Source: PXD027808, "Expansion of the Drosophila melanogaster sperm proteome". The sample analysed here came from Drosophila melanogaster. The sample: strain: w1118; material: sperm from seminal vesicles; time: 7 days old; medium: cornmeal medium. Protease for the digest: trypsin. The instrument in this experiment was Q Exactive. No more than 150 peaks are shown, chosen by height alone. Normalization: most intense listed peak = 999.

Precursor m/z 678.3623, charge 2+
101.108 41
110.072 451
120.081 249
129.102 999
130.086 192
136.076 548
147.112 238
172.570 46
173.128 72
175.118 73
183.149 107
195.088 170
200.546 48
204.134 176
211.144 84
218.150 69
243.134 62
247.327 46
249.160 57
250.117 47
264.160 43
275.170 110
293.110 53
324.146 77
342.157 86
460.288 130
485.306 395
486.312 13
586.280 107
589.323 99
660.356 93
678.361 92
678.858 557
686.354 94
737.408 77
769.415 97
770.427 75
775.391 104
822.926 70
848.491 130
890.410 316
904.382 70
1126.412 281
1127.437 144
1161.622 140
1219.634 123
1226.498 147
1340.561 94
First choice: HGFMLVGEPLAGK, firm, 99%
Formula: C62H98N16O16S
Monoisotopic mass: 1354.7067 Da
Share of listed intensity explained: 47%
From protein: Dynein heavy chain at 62B (Dhc62B, Q7KVA7)
Protein positions: 1552-1564
Taxon: Drosophila melanogaster
Precursor neutral mass: 1354.710 Da
Explained peaks: K immonium at 101.108; H immonium at 110.072; F immonium at 120.081; y(1)-H2O at 129.102; y(1)-NH3 at 130.086; y(1) at 147.112; b(2) at 195.088; y(2) at 204.134; y(3) at 275.170; b(3)-H2O at 324.146; b(3) at 342.157; y(5) at 485.306; y(5) iso1 at 486.312; b(5) at 586.280; precursor^2 at 678.361; y(11) at 1161.622